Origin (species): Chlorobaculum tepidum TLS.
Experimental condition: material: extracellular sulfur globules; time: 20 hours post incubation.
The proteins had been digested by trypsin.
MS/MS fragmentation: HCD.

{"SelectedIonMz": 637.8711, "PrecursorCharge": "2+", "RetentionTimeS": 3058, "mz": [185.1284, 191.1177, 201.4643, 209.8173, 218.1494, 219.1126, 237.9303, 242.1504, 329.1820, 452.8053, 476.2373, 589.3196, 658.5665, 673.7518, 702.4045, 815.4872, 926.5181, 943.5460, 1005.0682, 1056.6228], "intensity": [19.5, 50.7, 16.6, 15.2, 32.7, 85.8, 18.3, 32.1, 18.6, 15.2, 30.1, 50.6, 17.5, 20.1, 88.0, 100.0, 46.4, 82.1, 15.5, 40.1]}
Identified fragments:
218.1494  y2
476.2373  y4
589.3196  y5
702.4045  y6
815.4872  y7
943.5460  y8
1056.6228  y9
219.1126  b2
329.1820  y3-H2O
926.5181  y8-NH3
191.1177  a2
185.1284  internal AI
242.1504  internal IQ
Sequence: FAIQLLLEEAK
Match confidence: confident
Modified residues: none | Mass error: -0.4 ppm | Share of listed intensity explained: 85% | Bond coverage: 7 of 10 | Measured neutral mass: 1273.728 Da | Residues the ladder does not order: F1-A2, A10-K11